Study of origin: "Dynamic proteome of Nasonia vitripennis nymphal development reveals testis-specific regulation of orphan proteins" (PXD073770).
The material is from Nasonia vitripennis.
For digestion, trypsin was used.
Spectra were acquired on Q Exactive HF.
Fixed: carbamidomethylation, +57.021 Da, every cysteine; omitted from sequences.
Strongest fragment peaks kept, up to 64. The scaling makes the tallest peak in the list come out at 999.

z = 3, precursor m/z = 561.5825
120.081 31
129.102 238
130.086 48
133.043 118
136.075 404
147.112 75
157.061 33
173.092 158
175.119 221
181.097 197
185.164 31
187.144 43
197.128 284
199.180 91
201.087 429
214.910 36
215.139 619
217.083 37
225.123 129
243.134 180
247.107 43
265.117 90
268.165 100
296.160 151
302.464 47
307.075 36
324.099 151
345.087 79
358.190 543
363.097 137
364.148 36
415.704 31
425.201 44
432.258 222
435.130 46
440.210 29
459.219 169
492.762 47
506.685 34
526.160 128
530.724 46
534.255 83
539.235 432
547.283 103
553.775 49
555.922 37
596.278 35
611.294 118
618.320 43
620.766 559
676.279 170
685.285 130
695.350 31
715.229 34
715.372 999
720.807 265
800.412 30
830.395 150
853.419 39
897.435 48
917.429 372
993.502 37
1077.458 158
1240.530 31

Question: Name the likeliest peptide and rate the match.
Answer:
1. ELAEYCSDPADKER 99%

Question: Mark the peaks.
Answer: 175.119 y1, 432.258 y3, 547.283 y4, 618.320 y5, 715.372 y6, 358.190 y6++, 830.395 y7, 415.704 y7++, 917.429 y8, 459.219 y8++, 1077.458 y9, 539.235 y9++, 1240.530 y10, 620.766 y10++, 685.285 y11++, 720.807 y12++, 243.134 b2, 530.724 y9-NH3++, 676.279 y11-H2O++, 225.123 b2-H2O, 296.160 b3-H2O, 425.201 b4-H2O, 215.139 a2, 173.092 int AE-CO, 201.087 int AE, 324.099 int YC, 345.087 int CSD-H2O, 363.097 int CSD, 364.148 int AEY, 526.160 int YCSD, 133.043 imm C(cam), 136.075 imm Y

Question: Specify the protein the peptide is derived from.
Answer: NADPH--cytochrome P450 reductase (A0A7M7QIP8), residues 410 to 423; the same sequence is also encoded elsewhere (other genes: 4).

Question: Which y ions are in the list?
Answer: y1, y3, y4, y5, y6, y7, y8, y9, y10, y11 and y12.